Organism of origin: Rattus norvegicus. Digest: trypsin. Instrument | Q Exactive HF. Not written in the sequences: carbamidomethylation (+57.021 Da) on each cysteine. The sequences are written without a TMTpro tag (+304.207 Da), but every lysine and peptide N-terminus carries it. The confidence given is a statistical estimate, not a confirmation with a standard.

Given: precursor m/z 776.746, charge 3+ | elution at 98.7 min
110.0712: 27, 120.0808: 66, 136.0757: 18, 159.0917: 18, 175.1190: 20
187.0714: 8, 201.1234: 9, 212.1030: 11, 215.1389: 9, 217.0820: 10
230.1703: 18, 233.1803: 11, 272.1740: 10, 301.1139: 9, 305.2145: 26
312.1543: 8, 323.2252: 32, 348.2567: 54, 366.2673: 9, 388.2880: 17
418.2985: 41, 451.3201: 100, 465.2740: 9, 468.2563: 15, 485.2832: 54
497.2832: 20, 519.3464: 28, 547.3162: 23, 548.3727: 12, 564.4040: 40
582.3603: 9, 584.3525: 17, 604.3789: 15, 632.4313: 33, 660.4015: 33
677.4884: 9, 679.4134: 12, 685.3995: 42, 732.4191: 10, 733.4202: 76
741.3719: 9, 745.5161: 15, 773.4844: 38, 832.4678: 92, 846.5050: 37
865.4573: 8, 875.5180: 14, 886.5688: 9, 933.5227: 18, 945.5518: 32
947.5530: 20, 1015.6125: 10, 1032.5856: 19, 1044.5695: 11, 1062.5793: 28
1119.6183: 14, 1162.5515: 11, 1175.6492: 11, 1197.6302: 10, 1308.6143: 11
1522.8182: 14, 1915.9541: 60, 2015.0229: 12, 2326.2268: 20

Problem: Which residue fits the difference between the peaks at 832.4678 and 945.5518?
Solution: Peak-to-peak difference 113.0840; matches leucine or isoleucine (L/I), residue mass 113.0841.

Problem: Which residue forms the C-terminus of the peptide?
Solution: Arginine (R).

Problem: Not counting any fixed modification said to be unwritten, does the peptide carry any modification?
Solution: Yes, record oxidation on M7.

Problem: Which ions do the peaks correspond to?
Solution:
| m/z | ion |
|---|---|
| 175.1190 | y1 |
| 485.2832 | y4 |
| 584.3525 | y5 |
| 685.3995 | y6 |
| 832.4678 | y7 |
| 945.5518 | y8 |
| 1032.5856 | y9 |
| 1119.6183 | y10 |
| 418.2985 | b1 |
| 604.3789 | b2 |
| 733.4202 | b3 |
| 846.5050 | b4 |
| 947.5530 | b5 |
| 1062.5793 | b6 |
| 468.2563 | y4-NH3 |
| 1044.5695 | b6-H2O |
| 201.1234 | internal SI |
| 212.1030 | internal PN |
| 215.1389 | internal LT |
| 217.0820 | internal TD |
| 120.0808 | immonium F |
| 159.0917 | immonium W |
| 305.2145 | tag ion |

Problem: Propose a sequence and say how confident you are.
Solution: LWELTDM(+15.99)SSIFTVPNVR
Chance of being right: 99%
Not ruled out: none

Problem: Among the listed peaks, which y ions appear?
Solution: y1, y4, y5, y6, y7, y8, y9 and y10.